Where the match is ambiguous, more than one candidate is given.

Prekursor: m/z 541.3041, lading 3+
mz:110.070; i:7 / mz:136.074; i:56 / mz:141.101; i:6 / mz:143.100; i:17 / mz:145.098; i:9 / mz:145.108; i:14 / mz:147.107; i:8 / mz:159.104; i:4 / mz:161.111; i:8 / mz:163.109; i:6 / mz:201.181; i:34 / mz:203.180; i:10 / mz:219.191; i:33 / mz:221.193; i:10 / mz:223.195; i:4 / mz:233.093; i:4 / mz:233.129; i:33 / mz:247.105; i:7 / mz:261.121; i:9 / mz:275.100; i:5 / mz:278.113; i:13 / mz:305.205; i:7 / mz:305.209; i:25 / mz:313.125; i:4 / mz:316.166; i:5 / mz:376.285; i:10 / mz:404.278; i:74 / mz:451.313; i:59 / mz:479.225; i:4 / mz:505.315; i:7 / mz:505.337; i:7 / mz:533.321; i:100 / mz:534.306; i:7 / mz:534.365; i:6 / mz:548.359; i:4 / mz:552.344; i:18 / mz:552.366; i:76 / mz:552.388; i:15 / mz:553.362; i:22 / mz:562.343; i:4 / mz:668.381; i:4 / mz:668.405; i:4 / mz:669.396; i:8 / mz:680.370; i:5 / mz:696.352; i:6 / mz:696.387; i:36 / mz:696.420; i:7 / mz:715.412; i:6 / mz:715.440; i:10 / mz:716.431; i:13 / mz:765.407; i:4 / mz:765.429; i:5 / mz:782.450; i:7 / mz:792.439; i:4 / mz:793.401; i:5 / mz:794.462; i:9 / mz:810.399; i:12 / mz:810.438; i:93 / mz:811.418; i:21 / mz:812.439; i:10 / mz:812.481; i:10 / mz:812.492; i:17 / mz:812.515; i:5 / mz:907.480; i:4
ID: (itraq8)-VEYNPYTK(itraq8) - secure
Calculated monoisotopic mass: 1620.8973 Da
Precursor mass error: -4.2 ppm
Bond coverage: 7 of 7
Protein match: Legume lectin domain-containing protein (Ahy_B09g098661, A0A444XRU7)
Observed mass: 1620.890 Da
Stretches of unproven order: none
Identified fragments: 533.321 (b2), 810.438 (b4), 552.366 (y2), 404.278 (b1), 451.313 (y1), 136.074 (immonium Y), 696.387 (b3), 233.129 (PY-CO internal), 278.113 (YN internal), 812.481 (y4), 376.285 (a1), 715.440 (y3), 261.121 (PY internal), 794.462 (y4-H2O), 505.337 (a2), 534.365 (y2-H2O), 793.401 (b4-NH3), 907.480 (b5), 668.381 (a3)

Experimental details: The biological material was derived from Arachis hypogaea. Experimental condition: run type: fraction series; material: shell; extract: high-pH reversed-phase peptide fraction; itraq channels: mixed treatment conditions. Proteolytic enzyme: trypsin. Instrument = TripleTOF 5600.